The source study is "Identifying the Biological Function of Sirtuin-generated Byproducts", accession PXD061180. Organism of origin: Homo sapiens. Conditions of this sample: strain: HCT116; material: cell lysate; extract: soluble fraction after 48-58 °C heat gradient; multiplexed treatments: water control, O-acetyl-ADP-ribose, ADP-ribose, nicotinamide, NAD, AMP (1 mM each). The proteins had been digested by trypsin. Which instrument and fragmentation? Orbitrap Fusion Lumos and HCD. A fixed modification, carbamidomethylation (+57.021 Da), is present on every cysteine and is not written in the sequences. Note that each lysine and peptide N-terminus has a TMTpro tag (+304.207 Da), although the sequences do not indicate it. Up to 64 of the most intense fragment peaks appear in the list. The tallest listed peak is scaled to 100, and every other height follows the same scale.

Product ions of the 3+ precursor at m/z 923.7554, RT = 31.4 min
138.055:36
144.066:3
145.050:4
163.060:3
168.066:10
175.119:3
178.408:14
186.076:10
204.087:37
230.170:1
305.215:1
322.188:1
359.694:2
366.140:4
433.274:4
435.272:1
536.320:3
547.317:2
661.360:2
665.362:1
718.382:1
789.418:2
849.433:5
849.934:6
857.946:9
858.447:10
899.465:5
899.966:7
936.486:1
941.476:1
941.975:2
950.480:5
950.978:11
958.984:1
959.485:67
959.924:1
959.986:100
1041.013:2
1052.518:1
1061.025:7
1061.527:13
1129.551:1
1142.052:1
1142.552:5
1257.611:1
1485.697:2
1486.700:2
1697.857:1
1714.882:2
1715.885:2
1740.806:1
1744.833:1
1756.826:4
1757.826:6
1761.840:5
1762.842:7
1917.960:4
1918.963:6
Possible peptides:
1. QNNGAFN(HexNAc2Hex4)ETLFR (confidence 90%)
PTMs: an N-glycan of composition HexNAc2Hex4 on N7 | Calculated monoisotopic mass: 2768.2460 Da | Intensity explained: 76% | Bond coverage: 11 of 11 | From protein: Transferrin receptor protein 1 (TFRC, P02786) | Species: Homo sapiens
Fragment ions: 175.119 (y1), 322.188 (y2), 435.272 (y3), 536.320 (y4), 665.362 (y5), 433.274 (b1), 547.317 (b2), 661.360 (b3), 718.382 (b4), 789.418 (b5), 936.486 (b6), 138.055 (HexNAc fragment oxonium), 144.066 (HexNAc fragment oxonium), 168.066 (HexNAc-2H2O oxonium), 186.076 (HexNAc-H2O oxonium), 204.087 (HexNAc oxonium), 366.140 (HexHexNAc oxonium), 857.946 (Y0 2+), 959.485 (Y1 2+), 1061.025 (Y2 2+), 1142.052 (Y3 2+), 1714.882 (Y0), 1917.960 (Y1), 305.215 (intact tag), 858.447 (Y0 2+ iso1), 959.986 (Y1 2+ iso1), 1061.527 (Y2 2+ iso1), 1715.885 (Y0 iso1), 1918.963 (Y1 iso1)